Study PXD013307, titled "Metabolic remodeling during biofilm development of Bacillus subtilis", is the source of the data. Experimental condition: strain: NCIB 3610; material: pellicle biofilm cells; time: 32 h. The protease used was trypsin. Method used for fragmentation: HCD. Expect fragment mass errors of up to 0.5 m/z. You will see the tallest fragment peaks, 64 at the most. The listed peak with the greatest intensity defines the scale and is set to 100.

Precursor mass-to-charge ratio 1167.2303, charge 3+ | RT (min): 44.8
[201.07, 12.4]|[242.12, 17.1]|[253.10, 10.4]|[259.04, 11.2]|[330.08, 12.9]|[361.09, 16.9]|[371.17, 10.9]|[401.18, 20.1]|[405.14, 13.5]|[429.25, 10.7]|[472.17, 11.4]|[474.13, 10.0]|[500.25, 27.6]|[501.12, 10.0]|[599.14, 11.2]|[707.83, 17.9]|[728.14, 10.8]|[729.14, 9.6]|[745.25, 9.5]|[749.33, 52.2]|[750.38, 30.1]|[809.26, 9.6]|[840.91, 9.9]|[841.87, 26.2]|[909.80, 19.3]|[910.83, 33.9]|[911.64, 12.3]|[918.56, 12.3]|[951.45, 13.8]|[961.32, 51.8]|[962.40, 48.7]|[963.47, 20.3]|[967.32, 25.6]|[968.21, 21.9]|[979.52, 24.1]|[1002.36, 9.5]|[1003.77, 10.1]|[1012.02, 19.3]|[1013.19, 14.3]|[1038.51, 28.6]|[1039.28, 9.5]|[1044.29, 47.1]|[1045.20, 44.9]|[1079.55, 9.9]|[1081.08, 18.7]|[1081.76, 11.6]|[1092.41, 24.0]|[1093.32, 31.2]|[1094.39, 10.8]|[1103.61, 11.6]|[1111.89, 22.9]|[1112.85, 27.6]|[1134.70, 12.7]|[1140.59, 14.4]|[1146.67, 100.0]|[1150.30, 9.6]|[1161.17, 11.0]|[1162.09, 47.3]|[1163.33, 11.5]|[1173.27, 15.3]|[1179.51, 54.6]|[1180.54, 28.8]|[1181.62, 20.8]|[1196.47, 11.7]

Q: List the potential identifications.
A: VAAEEVENHLLAHPAVHDAAM[+15.9949]VSMPDQFLGER (prob. 95%) / VAAEEVENHLLAHPAVHDAAMVSM[+15.9949]PDQFLGER (prob. 5%)
The site of the modification is ambiguous.

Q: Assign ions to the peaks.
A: {"361.09": "y3 +GER", "474.13": "y4 +L", "749.33": "y6 +QF", "961.32": "y8 +PD", "1179.51": "y10 +SM", "841.87": "y15++", "910.83": "y16++ +H", "1044.29": "y19++ +PAV", "1112.85": "y20++ +H", "242.12": "b3 +VAA", "371.17": "b4 +E", "500.25": "b5 +E", "599.14": "b6 +V", "728.14": "b7 +E", "979.52": "b9 +NH", "840.91": "b16++", "967.32": "b18++ +HD", "1002.36": "b19++ +A", "1092.41": "y9 or b10", "501.12": "b5 M+1", "750.38": "y6 M+1", "1180.54": "y10 M+1"}

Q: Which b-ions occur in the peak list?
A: b3, b4, b5, b6, b7, b9, b16, b18 and b19.

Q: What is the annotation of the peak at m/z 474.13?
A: The annotation at m/z 474.13 is y4, which stands for the last 4 residues (LGER), charge 1+.

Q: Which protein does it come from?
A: 2,3-dihydroxybenzoate-AMP ligase (dhbE, P40871), residues 440 to 471.